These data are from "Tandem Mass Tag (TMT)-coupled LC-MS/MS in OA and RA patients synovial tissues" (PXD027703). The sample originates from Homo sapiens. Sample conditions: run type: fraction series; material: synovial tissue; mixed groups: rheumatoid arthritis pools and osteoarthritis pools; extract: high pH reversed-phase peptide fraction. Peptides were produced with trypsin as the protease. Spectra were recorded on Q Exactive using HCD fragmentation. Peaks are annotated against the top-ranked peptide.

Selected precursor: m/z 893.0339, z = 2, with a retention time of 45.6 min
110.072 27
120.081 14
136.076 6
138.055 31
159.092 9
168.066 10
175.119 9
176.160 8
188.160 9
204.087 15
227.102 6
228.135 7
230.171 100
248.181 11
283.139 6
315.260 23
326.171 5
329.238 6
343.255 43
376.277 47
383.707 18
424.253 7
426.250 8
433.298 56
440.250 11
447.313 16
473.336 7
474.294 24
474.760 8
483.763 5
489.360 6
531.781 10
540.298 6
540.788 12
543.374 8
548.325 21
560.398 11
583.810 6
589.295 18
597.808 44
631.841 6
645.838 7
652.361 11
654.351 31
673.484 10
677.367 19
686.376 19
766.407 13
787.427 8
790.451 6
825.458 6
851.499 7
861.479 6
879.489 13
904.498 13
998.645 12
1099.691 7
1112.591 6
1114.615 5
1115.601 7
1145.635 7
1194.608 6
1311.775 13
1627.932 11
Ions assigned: {"230.171": "intact tag", "376.277": "y1", "343.255": "b1", "474.294": "b2", "315.260": "a1", "686.376": "b4", "447.313": "y2", "1311.775": "y10", "998.645": "y7", "560.398": "y3", "673.484": "y4", "543.374": "y3-NH3", "787.427": "b5", "1099.691": "y8", "1112.591": "b8", "326.171": "internal PEV"}
Rank 1: (+229.16)-IMPDTPEVLLAK(+229.16), high, 99%
Formula: C76[13C]8H143N15[15N]2O22S
Monoisotopic mass: 1784.0523 Da
Precursor error: +0.5 ppm
Matched intensity: 37%
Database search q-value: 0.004
From protein: Nebulin (NEB, P20929)
Position in protein: 2736-2747
Taxon: Homo sapiens
Termini: one end was not made by the enzyme